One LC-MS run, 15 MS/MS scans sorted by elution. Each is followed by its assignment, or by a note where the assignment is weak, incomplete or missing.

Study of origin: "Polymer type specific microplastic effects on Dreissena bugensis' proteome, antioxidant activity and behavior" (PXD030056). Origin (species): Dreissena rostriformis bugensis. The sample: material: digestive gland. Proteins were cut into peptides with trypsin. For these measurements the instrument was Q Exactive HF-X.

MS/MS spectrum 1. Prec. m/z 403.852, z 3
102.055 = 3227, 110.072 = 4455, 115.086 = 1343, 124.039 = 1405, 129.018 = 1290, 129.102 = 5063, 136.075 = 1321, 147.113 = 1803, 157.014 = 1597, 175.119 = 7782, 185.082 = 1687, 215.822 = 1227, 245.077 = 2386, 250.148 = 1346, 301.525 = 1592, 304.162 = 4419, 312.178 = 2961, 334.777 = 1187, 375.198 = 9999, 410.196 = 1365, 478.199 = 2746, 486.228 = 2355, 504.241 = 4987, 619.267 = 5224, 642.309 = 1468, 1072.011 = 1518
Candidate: M[Oxidation]KDSLDEAER (98%)
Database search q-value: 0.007
Protein match: Calreticulin (DPMN_030533, A0A9D4RI67)
Precursor neutral mass: 1208.534 Da
Fragment matches:
102.06	Imm-E
175.12	y1
245.08	internal-DE
304.16	y2
375.20	y3
410.20	y7^2
478.20	b4
486.23	y4-H2O
504.24	y4
619.27	y5
642.31	b6-CH4SO

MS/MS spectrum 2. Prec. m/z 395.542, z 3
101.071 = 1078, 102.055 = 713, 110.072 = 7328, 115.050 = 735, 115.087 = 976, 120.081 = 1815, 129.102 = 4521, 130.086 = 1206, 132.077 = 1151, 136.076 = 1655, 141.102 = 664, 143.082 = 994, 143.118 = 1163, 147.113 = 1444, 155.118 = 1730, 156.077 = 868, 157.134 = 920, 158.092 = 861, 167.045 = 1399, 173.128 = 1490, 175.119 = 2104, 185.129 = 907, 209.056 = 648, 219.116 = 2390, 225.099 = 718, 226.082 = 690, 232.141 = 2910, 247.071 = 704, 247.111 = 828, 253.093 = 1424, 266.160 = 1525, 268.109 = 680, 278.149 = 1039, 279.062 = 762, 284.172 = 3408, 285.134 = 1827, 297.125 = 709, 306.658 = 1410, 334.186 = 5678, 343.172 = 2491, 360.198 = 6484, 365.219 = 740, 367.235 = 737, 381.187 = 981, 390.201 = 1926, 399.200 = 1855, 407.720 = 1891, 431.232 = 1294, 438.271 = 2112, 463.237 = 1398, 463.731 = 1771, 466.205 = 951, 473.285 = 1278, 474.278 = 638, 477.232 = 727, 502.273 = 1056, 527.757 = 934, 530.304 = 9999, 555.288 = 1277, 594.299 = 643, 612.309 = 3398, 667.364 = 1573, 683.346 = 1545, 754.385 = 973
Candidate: M[Oxidation]VLAAAGGVDHK (99%)
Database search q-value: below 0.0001
Protein match: Mitochondrial-processing peptidase subunit beta (DPMN_120797, A0A9D4JT09)
Precursor neutral mass: 1183.604 Da
Fragment matches:
110.07	Imm-H
129.10	y1-H2O
130.09	y1-NH3
147.11	y1
219.12	a2
247.11	b2
266.16	y2-H2O
278.15	y5^2
284.17	y2
306.66	y6^2
360.20	b3
367.24	b4-CH4SO
381.19	y3-H2O
399.20	y3
431.23	b4
438.27	b5-CH4SO
474.28	a5
502.27	b5
555.29	y5
594.30	y6-H2O
612.31	y6
683.35	y7
754.39	y8

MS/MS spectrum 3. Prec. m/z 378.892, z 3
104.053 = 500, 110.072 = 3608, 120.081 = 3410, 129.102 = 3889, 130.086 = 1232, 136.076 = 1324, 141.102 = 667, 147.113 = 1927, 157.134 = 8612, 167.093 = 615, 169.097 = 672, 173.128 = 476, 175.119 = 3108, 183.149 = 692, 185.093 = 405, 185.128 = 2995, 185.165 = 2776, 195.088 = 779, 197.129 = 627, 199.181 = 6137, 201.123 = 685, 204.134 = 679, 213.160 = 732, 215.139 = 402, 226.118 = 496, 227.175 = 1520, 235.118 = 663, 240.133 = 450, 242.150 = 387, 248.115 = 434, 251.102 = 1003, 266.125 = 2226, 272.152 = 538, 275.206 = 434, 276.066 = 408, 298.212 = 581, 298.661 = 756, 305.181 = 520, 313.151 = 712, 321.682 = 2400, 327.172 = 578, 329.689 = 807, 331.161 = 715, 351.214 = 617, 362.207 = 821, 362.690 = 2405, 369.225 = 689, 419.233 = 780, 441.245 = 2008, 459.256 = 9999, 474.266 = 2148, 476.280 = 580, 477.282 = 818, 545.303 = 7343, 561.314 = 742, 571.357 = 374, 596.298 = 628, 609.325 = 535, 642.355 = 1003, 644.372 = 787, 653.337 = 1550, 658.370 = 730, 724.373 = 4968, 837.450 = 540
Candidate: ALLIAGHPGTGK (99%)
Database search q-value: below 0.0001
Protein match: RuvB-like helicase (DPMN_053631, A0A9D4CNQ9)
Precursor neutral mass: 1133.654 Da
Fragment matches:
110.07	Imm-H
129.10	y1-H2O
130.09	y1-NH3
147.11	y1
157.13	a2
167.09	internal-GH-CO
185.13	b2
195.09	internal-GH
199.18	internal-LL-CO
204.13	y2
227.18	internal-LL
235.12	internal-HP
242.15	internal-IAG
266.13	internal-AGH
298.21	b3
298.66	y6^2
305.18	y3
313.15	internal-PGTG
327.17	y7^2
362.21	y4
362.69	y8^2
419.23	y9^2
441.25	y5-H2O
459.26	y5
653.34	y7
724.37	y8
837.45	y9

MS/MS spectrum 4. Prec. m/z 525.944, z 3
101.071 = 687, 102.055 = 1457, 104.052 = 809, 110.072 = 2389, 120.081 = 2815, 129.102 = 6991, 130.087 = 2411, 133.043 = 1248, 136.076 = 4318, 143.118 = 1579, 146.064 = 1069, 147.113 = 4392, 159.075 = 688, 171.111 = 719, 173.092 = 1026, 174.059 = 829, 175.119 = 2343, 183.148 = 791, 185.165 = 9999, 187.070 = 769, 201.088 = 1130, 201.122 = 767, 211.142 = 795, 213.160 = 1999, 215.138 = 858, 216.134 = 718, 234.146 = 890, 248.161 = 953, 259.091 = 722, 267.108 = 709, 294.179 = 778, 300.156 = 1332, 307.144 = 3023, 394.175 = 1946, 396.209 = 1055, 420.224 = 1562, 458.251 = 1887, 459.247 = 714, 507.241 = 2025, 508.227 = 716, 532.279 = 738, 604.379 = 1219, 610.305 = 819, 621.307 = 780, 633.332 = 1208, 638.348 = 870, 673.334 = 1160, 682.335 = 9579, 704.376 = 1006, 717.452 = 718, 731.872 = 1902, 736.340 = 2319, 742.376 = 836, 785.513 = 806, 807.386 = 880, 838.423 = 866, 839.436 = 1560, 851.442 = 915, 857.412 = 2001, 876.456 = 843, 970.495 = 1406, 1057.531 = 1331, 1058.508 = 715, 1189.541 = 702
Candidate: LVGSGEAIRGEISC[Carbamidomethyl]K (90%)
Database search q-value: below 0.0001
Protein match: Inorganic pyrophosphatase (DPMN_024284, A0A9D4LPG1)
Precursor neutral mass: 1574.810 Da
Fragment matches:
102.06	Imm-E
129.10	y1-H2O
130.09	y1-NH3
133.04	Imm-C(cam)
147.11	y1
185.17	a2
213.16	b2
300.16	internal-GEI
307.14	y2
394.18	y3
610.31	y11^2
673.33	y13-H2O^2
682.34	y13^2
731.87	y14^2

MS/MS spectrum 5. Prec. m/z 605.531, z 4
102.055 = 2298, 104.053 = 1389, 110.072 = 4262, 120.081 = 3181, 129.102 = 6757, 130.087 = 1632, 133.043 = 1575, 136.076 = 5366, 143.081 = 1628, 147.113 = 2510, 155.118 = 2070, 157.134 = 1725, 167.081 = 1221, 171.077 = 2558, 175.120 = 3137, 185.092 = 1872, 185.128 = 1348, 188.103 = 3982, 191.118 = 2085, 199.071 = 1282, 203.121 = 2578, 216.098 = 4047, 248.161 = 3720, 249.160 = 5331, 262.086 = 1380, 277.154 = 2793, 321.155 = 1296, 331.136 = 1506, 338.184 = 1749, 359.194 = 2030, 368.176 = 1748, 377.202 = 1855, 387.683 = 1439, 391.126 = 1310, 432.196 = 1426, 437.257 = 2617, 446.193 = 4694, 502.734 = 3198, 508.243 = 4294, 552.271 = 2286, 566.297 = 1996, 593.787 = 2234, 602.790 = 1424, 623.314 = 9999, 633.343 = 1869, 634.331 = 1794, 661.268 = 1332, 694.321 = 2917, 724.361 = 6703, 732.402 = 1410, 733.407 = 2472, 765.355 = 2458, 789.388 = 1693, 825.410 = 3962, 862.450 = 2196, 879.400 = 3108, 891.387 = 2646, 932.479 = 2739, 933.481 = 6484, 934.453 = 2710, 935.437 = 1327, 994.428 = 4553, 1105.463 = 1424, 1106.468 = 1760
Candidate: VMHEAEGHIVTC[Carbamidomethyl]ETTTGEVYR (99%)
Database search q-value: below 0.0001
Protein match: Small nuclear ribonucleoprotein Sm D3 (DPMN_100209, A0A9D4LH31)
Precursor neutral mass: 2418.095 Da
Fragment matches:
102.06	Imm-E
104.05	Imm-M
110.07	Imm-H
133.04	Imm-C(cam)
136.08	Imm-Y
175.12	y1
203.12	a2
321.16	y2-NH3
338.18	y2
368.18	b3
391.13	internal-TC[Carbamidomethyl]E
437.26	y3
446.19	b8^2
502.73	b9^2
552.27	b10^2
566.30	y4
593.79	b11-H2O^2
602.79	b11^2
623.31	y5
724.36	y6
825.41	y7
891.39	b8

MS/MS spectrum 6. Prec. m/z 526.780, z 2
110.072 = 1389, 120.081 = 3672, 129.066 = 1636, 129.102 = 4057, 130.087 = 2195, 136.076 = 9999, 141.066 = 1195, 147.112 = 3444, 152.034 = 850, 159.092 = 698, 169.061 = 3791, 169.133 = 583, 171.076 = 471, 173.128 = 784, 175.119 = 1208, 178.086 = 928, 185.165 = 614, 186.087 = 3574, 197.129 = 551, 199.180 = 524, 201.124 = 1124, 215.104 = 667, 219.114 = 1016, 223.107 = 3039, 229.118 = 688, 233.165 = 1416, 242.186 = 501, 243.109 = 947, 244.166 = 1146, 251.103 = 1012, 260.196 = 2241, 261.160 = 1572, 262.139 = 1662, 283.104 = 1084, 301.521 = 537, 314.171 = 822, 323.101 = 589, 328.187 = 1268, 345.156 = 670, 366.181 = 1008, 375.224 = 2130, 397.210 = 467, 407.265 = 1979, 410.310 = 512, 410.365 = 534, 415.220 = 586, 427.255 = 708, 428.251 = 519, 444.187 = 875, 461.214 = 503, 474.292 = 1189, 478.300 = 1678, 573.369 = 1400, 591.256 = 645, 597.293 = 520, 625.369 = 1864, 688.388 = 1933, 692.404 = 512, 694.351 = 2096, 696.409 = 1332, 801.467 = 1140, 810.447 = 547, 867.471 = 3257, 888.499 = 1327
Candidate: GQGNAFAFLK (99%)
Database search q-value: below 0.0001
Protein match: RNA-binding protein 15 (DPMN_004839, A0A9D4MTE4)
Precursor neutral mass: 1051.545 Da
Fragment matches:
120.08	Imm-F
129.10	y1-H2O
130.09	y1-NH3
147.11	y1
169.06	b2-NH3
186.09	b2
242.19	y2-H2O
243.11	b3
260.20	y2
366.18	internal-FAF
397.21	y7-NH3^2
407.27	y3
478.30	y4
625.37	y5
696.41	y6
810.45	y7
867.47	y8

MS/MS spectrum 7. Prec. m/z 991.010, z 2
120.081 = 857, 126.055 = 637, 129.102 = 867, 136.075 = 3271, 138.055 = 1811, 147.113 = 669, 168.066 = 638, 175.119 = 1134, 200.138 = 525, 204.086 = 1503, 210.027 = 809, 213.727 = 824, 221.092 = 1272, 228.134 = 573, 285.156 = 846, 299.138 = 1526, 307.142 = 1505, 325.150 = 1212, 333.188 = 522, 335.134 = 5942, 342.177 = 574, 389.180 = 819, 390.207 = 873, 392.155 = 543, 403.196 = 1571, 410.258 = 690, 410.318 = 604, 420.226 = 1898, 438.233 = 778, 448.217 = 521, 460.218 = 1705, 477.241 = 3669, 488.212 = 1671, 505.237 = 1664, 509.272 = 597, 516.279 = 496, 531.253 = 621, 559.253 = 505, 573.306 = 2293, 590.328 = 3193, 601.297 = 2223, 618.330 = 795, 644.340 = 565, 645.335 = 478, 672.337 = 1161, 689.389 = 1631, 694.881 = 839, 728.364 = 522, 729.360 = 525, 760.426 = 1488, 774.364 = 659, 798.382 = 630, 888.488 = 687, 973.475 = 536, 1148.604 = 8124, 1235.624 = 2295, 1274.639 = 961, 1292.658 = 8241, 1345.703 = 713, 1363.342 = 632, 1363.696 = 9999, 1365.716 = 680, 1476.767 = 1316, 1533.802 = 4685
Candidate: YGNIGIAGSPYQAVISGTGR (99%)
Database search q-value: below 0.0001
Protein match: Filamin-A (DPMN_032751, A0A9D4RKE0)
Precursor neutral mass: 1980.005 Da
Fragment matches:
136.08	Imm-Y
175.12	y1
200.14	internal-NI-CO
221.09	b2
228.13	internal-NI
285.16	internal-GNI
307.14	a3
333.19	y3
335.13	b3
342.18	internal-GNIG
389.18	internal-PYQ
390.21	y4
420.23	a4
448.22	b4
460.22	y5-NH3
477.24	y5
488.21	b5-NH3
505.24	b5
573.31	y6-NH3
590.33	y6
601.30	b6-NH3
618.33	b6
672.34	b7-NH3
689.39	y7
728.36	b8-H2O
729.36	b8-NH3
760.43	y8
888.49	y9
1148.60	y11
1235.62	y12
1274.64	b13-H2O
1292.66	y13
1345.70	y14-H2O
1363.70	y14
1476.77	y15
1533.80	y16

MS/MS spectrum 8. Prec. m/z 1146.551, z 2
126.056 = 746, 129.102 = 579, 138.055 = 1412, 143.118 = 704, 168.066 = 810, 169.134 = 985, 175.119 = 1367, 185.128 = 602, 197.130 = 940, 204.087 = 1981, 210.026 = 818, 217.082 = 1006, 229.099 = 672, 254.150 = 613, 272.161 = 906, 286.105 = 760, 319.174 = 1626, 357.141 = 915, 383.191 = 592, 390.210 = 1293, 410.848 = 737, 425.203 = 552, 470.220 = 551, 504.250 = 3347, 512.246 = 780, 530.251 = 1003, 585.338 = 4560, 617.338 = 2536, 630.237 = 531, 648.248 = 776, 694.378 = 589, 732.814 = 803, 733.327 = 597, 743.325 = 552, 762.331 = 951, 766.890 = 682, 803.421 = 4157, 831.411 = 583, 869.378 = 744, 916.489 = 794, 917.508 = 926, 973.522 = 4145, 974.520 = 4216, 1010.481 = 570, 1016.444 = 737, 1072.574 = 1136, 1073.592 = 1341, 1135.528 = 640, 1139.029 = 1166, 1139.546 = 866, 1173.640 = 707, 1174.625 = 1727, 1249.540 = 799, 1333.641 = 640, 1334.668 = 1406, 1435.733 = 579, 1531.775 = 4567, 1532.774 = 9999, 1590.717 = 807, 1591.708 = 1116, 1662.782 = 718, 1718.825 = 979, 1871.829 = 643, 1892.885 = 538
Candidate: IASESSGEPTC[Carbamidomethyl]TVGLWINAGSR (99%)
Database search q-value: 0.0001
Protein match: Mitochondrial-processing peptidase subunit beta (DPMN_120797, A0A9D4JT09)
Precursor neutral mass: 2291.087 Da
Fragment matches:
175.12	y1
185.13	b2
254.15	b3-H2O
272.16	b3
319.17	y3
383.19	b4-H2O
390.21	y4
470.22	b5-H2O
504.25	y5
617.34	y6
743.33	b8-H2O
803.42	y7
916.49	y8
973.52	y9
974.52	y9 iso1
1173.64	y11
1531.78	y14

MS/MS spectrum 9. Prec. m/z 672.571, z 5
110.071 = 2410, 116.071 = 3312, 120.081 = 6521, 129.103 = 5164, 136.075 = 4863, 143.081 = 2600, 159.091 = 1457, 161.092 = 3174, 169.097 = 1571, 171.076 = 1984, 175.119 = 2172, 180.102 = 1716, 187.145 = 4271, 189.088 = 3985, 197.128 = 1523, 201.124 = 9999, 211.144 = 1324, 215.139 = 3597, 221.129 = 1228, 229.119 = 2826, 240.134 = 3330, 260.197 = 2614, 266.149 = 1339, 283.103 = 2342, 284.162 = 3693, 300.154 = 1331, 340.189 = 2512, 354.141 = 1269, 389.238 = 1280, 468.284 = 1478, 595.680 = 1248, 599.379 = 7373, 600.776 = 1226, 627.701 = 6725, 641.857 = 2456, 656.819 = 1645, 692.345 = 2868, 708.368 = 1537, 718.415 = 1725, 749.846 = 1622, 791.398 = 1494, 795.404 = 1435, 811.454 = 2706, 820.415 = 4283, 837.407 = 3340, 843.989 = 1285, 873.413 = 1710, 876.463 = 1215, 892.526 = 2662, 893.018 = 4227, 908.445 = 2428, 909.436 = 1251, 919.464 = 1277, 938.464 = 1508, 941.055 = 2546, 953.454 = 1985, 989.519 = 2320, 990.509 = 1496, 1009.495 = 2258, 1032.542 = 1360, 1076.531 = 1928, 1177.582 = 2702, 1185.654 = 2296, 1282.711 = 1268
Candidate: STLTSDGVLHVEAPAPPAVEAPKEHLIPIEKL (60%) or something unlisted (40%)
Precursor neutral mass: 3357.819 Da
Fragment matches:
110.07	Imm-H
161.09	a2
171.08	b2-H2O
189.09	b2
240.13	internal-APA
260.20	y2
266.15	internal-PAP
284.16	b3-H2O
300.15	internal-VEA
340.19	internal-PIE
389.24	y3
468.28	internal-PIEK
599.38	y5
627.70	y17^3
843.99	y15^2
892.53	y16^2
941.06	y17^2

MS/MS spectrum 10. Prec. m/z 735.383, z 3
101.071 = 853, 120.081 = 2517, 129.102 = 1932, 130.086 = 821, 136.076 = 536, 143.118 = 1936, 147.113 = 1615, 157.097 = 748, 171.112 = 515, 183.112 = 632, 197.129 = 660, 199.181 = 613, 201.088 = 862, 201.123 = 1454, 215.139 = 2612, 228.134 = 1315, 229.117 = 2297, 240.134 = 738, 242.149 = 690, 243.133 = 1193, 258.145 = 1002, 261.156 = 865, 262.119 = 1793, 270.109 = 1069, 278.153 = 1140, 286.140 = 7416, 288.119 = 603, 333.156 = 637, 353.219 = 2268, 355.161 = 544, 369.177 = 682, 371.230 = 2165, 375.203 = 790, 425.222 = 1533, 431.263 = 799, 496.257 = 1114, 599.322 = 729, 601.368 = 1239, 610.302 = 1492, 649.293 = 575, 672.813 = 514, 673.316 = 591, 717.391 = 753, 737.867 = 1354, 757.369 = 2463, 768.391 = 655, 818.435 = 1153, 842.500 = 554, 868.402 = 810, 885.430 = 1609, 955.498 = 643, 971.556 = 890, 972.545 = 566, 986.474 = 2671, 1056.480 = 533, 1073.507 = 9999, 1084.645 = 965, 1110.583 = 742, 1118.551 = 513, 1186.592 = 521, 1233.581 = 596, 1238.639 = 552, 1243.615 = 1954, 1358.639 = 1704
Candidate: ELFNLIIQDYHTGNAAGTVK (90%)
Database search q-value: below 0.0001
Protein match: Arginine kinase (DPMN_045310, A0A9D4I1A3)
Precursor neutral mass: 2203.127 Da
Fragment matches:
101.07	Imm-Q
120.08	Imm-F
129.10	y1-H2O
130.09	y1-NH3
136.08	Imm-Y
147.11	y1
215.14	a2
243.13	b2
599.32	b5-H2O
672.81	y13-NH3^2
673.32	y13-NH3^2 iso1
717.39	y8
737.87	y14^2
818.44	y9
955.50	y10
971.56	b8
1118.55	y11
1233.58	y12
Likely also present: IDGISTQFNAFMK, charge 2, m/z 736.37; its peaks: b2 229.12, y2 278.15, b3 286.14, y3 425.22, y4 496.26, y5 610.30, y6 757.37, y7 885.43, y8 986.47, y9 1073.51, y10 1186.59, y11 1243.62, y12 1358.64

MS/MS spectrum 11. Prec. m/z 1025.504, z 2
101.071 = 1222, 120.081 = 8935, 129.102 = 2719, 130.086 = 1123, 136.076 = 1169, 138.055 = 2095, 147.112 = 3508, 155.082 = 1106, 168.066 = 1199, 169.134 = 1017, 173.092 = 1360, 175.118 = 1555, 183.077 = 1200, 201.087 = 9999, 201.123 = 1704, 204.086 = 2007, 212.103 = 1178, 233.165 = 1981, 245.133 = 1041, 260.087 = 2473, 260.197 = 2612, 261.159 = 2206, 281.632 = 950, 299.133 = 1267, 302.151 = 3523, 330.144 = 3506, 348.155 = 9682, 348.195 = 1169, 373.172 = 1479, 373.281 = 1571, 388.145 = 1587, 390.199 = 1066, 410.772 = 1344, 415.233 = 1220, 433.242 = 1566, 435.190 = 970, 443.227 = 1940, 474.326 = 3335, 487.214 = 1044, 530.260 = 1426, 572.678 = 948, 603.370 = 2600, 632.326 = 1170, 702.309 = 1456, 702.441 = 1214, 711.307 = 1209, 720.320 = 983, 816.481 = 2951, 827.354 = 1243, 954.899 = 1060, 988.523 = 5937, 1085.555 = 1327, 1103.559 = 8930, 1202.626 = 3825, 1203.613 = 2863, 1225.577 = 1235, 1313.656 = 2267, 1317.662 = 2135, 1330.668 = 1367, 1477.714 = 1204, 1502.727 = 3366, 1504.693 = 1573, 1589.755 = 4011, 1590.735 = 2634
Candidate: EAFLSGDQVDGDNVETLIK (99%)
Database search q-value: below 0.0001
Precursor neutral mass: 2048.993 Da
Fragment matches:
101.07	Imm-Q
120.08	Imm-F
129.10	y1-H2O
130.09	y1-NH3
147.11	y1
173.09	a2
183.08	b2-H2O
201.09	b2
201.12	internal-LS
233.17	internal-FL-CO
260.09	internal-SGD
260.20	y2
261.16	internal-FL
330.14	b3-H2O
348.16	b3
373.17	internal-LSGD
373.28	y3
388.15	internal-SGDQ
443.23	b4-H2O
474.33	y4
530.26	b5-H2O
603.37	y5
702.31	b7-H2O
702.44	y6
720.32	b7
816.48	y7
988.52	y9
1085.56	y10-H2O
1103.56	y10
1202.63	y11
1313.66	y12-NH3
1330.67	y12
1502.73	y14
1589.76	y15

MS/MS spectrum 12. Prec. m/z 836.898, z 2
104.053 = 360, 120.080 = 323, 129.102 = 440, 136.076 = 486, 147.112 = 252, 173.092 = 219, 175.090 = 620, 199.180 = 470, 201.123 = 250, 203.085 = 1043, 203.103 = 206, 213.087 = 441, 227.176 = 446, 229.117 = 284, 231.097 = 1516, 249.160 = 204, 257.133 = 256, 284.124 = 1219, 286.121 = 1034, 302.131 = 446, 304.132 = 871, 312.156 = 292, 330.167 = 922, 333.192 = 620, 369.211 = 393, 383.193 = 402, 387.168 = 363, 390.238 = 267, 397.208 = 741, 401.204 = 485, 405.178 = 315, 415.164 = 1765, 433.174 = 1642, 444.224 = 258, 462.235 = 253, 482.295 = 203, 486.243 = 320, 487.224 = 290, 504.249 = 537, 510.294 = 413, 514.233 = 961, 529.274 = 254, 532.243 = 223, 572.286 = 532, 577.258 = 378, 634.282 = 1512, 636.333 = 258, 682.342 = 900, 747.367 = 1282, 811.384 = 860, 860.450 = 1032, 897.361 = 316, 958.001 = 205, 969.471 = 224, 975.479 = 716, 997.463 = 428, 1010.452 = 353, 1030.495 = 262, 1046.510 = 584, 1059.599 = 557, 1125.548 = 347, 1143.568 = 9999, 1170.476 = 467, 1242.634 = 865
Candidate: IIYLC[Carbamidomethyl]ITDDDFER (90%)
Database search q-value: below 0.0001
Protein match: Vesicle-associated membrane protein 7 (DPMN_108454, A0A9D4QL02)
Precursor neutral mass: 1671.781 Da
Fragment matches:
120.08	Imm-F
136.08	Imm-Y
199.18	a2
227.18	b2
390.24	b3
897.36	y7
1010.45	y8
1170.48	y9

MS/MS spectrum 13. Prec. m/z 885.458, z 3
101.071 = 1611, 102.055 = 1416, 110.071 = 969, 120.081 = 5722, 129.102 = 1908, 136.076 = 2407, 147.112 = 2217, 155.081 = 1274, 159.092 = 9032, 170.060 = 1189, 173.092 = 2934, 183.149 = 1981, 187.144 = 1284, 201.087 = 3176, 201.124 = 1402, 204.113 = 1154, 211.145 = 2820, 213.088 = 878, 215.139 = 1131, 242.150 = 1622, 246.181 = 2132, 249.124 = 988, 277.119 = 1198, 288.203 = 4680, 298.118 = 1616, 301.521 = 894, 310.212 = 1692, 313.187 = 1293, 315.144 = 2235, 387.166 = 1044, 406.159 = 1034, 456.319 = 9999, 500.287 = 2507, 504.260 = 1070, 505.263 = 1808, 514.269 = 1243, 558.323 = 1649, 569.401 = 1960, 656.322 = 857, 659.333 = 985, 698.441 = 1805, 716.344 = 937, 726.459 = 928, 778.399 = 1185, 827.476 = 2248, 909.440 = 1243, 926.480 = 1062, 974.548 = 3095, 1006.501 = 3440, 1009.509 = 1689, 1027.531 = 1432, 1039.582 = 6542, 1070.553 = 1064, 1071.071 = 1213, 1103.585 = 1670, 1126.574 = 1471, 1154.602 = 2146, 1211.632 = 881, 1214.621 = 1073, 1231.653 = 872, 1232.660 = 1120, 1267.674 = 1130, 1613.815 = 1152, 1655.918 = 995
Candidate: AEWQM[Oxidation]LSHPLTLQEFEELPLVK (99%)
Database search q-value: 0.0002
Protein match: Transglutaminase-like domain-containing protein (DPMN_165243, A0A9D4EVQ6)
Precursor neutral mass: 2653.352 Da
Fragment matches:
101.07	Imm-Q
102.06	Imm-E
110.07	Imm-H
120.08	Imm-F
129.10	y1-H2O
147.11	y1
159.09	Imm-W
173.09	a2
183.15	internal-PL-CO
187.14	internal-LT-CO
201.09	b2
201.12	internal-LS
211.15	internal-PL
215.14	internal-LT
242.15	internal-LQ
246.18	y2
249.12	internal-EF-CO
277.12	internal-EF
310.21	internal-PLV
315.14	internal-WQ
387.17	b3
406.16	internal-EFE
456.32	y4
569.40	y5
698.44	y6
827.48	y7
974.55	y8
1070.55	y18^2
1103.59	y9
1214.62	y10-NH3
1231.65	y10
1232.66	y10 iso1
1655.92	y14

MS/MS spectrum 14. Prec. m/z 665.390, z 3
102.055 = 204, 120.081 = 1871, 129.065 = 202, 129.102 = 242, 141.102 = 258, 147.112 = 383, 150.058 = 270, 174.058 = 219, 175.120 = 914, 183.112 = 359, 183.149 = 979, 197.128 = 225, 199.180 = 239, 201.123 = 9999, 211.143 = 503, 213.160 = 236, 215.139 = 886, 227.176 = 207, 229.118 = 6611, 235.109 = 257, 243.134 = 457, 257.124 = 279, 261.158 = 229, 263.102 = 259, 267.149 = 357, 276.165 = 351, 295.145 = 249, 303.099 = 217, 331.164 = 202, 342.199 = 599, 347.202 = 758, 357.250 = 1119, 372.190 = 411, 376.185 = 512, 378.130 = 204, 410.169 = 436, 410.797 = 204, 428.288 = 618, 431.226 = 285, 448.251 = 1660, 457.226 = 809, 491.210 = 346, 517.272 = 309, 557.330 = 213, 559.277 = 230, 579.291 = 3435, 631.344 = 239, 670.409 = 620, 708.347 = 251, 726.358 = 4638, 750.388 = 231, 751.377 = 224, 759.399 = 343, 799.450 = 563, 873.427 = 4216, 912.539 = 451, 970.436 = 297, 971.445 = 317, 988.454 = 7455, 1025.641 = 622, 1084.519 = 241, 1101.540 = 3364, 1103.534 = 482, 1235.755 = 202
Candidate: EIFLQQPILLELEAPLK (90%)
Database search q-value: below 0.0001
Precursor neutral mass: 1993.148 Da
Fragment matches:
102.06	a1
120.08	Imm-F
129.10	y1-H2O
147.11	y1
215.14	a2
243.13	b2
357.25	y3
372.19	b3-H2O
428.29	y4
557.33	y5
631.34	b5
670.41	y6
759.40	b6
799.45	y7
912.54	y8
1025.64	y9
1235.76	y11

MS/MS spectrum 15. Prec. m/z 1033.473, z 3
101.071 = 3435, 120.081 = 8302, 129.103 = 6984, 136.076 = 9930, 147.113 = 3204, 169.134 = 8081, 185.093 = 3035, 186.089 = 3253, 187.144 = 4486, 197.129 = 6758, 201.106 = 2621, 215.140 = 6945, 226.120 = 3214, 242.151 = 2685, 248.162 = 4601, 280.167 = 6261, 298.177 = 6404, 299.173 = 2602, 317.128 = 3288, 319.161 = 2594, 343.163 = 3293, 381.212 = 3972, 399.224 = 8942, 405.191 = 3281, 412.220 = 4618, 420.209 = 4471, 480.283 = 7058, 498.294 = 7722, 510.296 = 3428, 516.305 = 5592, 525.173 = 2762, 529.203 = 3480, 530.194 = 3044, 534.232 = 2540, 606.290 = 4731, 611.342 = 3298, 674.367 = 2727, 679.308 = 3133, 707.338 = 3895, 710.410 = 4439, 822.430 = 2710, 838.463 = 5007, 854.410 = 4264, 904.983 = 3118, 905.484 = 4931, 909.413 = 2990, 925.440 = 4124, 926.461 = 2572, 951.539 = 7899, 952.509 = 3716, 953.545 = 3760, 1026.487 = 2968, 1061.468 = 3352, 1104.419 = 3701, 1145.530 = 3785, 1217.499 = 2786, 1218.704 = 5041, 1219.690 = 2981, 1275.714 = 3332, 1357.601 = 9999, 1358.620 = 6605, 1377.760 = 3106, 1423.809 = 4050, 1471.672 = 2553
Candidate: MVDM[Oxidation]FDWYLLPVTNPDGYAFTWTGDK (75%) or M[Oxidation]VDMFDWYLLPVTNPDGYAFTWTGDK (15%)
Too few site-determining ions to place the modification firmly.
Protein match: Peptidase M14 domain-containing protein (DPMN_065294, A0A9D4CDT0)
Precursor neutral mass: 3097.397 Da
Fragment matches (best match):
120.08	Imm-F
129.10	y1-H2O
136.08	Imm-Y
147.11	y1
280.17	internal-PVT-H2O
298.18	internal-PVT
319.16	y3
412.22	internal-PVTN
420.21	y4
606.29	y5
679.31	y12^2
707.34	y6
854.41	y7
925.44	y8
1104.42	b8
1145.53	y10
1217.50	b9
1357.60	y12
Likely also present: TLTTVPDMGEPSLTLYTAMGQIPMGFTGPAVLQVTYVTK, charge 4, m/z 1033.03; its peaks: b2 215.14, y2 248.16, y4 510.30, b5 516.31, y5 611.34, y6 710.41, y7 838.46, y11 1218.70